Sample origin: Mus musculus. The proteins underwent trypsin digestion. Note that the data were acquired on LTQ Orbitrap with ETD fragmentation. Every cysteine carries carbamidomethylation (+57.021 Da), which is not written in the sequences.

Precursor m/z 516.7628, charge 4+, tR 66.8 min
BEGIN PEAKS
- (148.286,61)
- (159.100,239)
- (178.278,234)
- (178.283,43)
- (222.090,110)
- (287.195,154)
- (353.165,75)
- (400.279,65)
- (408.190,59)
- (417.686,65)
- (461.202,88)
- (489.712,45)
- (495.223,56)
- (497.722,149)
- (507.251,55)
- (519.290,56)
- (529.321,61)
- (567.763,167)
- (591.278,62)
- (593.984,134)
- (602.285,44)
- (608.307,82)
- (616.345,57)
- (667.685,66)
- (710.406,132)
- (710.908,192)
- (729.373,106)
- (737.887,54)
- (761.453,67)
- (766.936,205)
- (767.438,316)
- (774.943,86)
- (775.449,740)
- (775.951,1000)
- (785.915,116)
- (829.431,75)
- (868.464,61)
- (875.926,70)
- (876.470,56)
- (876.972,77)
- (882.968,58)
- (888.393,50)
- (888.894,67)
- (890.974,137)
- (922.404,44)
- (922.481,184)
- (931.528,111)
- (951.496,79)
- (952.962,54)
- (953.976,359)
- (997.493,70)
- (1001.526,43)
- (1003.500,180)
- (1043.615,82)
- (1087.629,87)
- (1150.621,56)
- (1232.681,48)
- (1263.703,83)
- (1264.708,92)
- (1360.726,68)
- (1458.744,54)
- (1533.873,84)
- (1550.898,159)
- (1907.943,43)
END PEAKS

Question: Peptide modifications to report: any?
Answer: Yes. To report: oxidation on M1 and oxidation on M16.

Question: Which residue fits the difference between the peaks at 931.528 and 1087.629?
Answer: The step is 156.101; arginine (R) has residue mass 156.101 and matches it.

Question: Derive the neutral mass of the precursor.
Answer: That works out to 2063.022 Da: (m/z − 1.00728) × 4.

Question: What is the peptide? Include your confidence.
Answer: M[Oxidation]GSVSLIPLRGSENEM[Oxidation]RR
Reliability: high, 99%
Alternatives: n/a

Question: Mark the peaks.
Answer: [(159.100, "z1"), (222.090, "c2"), (353.165, "z5^2"), (408.190, "c4"), (417.686, "z6^2"), (461.202, "z7^2"), (489.712, "z8^2"), (495.223, "c5"), (567.763, "z9^2"), (591.278, "z4"), (608.307, "c6"), (616.345, "c12^2"), (729.373, "z12^2"), (737.887, "c14^2"), (785.915, "z13^2"), (829.431, "z14^2"), (875.926, "c16^2"), (922.404, "z7+H"), (922.481, "z16^2"), (931.528, "c9"), (953.976, "c17^2"), (1087.629, "c10"), (1360.726, "c13"), (1458.744, "z12+H")]

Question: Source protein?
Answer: Arf-GAP with Rho-GAP domain, ANK repeat and PH domain-containing protein 1 (Arap1, Q4LDD4), residues 1419 to 1436 (other genes whose proteins hold it: 1).

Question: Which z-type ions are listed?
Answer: z1, z4, z5, z6, z7, z8, z9, z12, z13, z14 and z16.

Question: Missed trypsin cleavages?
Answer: Cleavage did not occur after R10 and R17; the total is 2.

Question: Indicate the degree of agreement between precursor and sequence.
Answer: The m/z should be 516.7636 in theory, so the error is -1.5 ppm.